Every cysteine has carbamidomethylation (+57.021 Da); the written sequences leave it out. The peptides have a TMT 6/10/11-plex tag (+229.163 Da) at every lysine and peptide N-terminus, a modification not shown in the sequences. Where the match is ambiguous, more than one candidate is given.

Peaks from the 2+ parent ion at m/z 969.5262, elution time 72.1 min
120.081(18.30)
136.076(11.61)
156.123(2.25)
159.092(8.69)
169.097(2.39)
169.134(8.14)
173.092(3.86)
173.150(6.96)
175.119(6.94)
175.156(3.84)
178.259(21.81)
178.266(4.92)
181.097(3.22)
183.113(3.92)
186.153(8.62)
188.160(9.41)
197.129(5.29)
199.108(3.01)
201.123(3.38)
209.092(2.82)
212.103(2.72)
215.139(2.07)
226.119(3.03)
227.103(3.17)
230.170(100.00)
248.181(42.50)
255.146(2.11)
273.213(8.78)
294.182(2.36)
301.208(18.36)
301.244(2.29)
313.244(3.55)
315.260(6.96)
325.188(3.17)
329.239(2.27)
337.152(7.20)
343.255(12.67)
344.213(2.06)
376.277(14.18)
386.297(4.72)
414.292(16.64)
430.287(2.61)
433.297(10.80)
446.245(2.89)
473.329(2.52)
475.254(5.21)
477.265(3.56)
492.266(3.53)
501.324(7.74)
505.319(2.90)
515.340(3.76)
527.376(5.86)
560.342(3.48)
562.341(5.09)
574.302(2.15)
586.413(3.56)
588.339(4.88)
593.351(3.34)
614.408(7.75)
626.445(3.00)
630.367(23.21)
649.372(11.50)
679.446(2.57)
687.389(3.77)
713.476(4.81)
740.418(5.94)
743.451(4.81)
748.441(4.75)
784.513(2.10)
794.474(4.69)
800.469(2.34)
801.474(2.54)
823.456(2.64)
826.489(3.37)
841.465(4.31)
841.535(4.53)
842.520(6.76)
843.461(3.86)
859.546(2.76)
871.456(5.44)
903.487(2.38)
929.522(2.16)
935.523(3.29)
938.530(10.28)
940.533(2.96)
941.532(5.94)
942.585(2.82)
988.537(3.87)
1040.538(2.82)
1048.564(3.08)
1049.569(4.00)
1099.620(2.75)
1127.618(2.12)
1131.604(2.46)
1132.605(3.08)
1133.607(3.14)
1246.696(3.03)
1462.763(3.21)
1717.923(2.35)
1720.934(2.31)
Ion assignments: 230.170 = cleaved tag, 630.367 = b4, 301.208 = b1, 414.292 = b2, 376.277 = y1, 649.372 = y4, 433.297 = y2, 273.213 = a1, 159.092 = Imm-W, 562.341 = y3, 743.451 = b5, 748.441 = y5, 386.297 = a2, 1049.569 = y7 iso1, 515.340 = b3, 826.489 = b6-CH4SO, 1133.607 = y8-CH4SO iso2, 1132.605 = y8-CH4SO iso1, 1048.564 = y7, 940.533 = b7-CH4SO, 1131.604 = y8-CH4SO
Proposed sequence: ALTDLM[+15.9949]NWVSEGK (prob. 99%)
Modified residues: oxidation on M6; Elemental formula: C80[13C]8H142N18[15N]2O26S; Calculated mass: 1937.0334 Da; Precursor mass error: +2.3 ppm; Cleavages seen: 11 of 12
Probably mixed in: TDGALLVNAMFFKPHWDEK, charge 3, m/z 969.53; its peaks: 446.245 = b2, 505.319 = y2, 574.302 = b4, 687.389 = b5, 800.469 = b6, 1040.538 = y6

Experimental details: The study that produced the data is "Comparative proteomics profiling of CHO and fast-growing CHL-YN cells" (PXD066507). The biological source of the sample is Cricetulus griseus. Experimental condition: tmt channels: CHO-K1-IgG cells, CHL-YN-IgG cells, lung tissue (triplicates); fraction: 24. enzyme=trypsin. Spectra from Orbitrap Fusion Lumos, fragmentation method HCD.